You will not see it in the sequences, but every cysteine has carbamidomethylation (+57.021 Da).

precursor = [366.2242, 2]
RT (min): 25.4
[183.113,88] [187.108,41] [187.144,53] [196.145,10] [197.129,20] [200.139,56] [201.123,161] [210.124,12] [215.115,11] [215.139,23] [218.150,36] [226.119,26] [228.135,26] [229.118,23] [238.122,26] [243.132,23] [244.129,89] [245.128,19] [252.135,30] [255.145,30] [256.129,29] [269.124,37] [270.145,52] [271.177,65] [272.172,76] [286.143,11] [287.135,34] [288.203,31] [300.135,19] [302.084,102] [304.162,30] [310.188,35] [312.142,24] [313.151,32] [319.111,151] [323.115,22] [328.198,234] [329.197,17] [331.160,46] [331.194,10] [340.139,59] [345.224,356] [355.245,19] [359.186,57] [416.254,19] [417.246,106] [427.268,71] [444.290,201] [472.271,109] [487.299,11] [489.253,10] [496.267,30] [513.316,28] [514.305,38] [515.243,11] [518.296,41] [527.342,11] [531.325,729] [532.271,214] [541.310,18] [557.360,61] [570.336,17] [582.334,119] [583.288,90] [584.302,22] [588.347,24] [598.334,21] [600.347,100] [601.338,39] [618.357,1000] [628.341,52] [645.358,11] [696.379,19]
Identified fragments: 288.203 (y2 +LR) | 345.224 (y3 +G) | 444.290 (y4 +V) | 531.325 (y5 +S) | 618.357 (y6 +S) | 201.123 (b2 +LS) | 271.177 (y2-17) | 328.198 (y3-17) | 427.268 (y4-17) | 513.316 (y5-18) | 600.347 (y6-18) | 183.113 (b2-18) | 270.145 (b3-18) | 187.108 (internal SV) | 226.119 (internal SVG-18) | 244.129 (internal SVG) | 331.160 (internal SSVG)
Top candidate: LSSVGLR
Certainty: confident
Other contenders: nothing close
Mods: none | Molecular formula: C31H58N10O10 | Error: +0.1 ppm | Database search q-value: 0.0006 | From protein: Uncharacterized protein (LMXM_19_0520, E9AS04) | Measured neutral mass: 730.434 Da

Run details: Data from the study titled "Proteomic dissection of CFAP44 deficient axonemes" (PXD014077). Organism: Leishmania mexicana MHOM/GT/2001/U1103. Sample conditions: strain: MHOM/GT/2001/U1103 Cas9 T7; material: flagellar skeletons (axonemes) of promastigotes; genotype: parental (Cas9 T7); extract: detergent- and salt-insoluble flagellar skeleton fraction. Proteolytic enzyme: trypsin. Peptides were fragmented with HCD and the spectra were recorded on Q Exactive.